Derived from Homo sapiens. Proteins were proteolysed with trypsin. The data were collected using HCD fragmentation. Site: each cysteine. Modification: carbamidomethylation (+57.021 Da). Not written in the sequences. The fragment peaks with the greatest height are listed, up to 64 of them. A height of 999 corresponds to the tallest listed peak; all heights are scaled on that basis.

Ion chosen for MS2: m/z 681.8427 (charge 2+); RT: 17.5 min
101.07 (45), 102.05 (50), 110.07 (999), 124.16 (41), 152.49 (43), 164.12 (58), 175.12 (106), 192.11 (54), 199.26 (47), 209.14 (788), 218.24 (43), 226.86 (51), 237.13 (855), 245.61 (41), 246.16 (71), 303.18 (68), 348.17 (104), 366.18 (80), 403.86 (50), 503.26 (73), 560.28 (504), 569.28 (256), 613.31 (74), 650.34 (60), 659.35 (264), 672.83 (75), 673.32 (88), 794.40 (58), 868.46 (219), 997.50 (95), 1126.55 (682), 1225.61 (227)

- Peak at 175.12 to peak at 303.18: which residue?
  For a gap of 128.06, the match is glutamine (Q), with residue mass 128.06.

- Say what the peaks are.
  101.07 → immonium Q
102.05 → immonium E
110.07 → immonium H
175.12 → y1
209.14 → a2
237.13 → b2
303.18 → y2
348.17 → b3-H2O
366.18 → b3
569.28 → y4
613.31 → y10^2
672.83 → parent-H2O^2
673.32 → parent-NH3^2
794.40 → b7
868.46 → y7
997.50 → y8
1126.55 → y9
1225.61 → y10

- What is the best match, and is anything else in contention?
  HVEESVLHEQR 0.99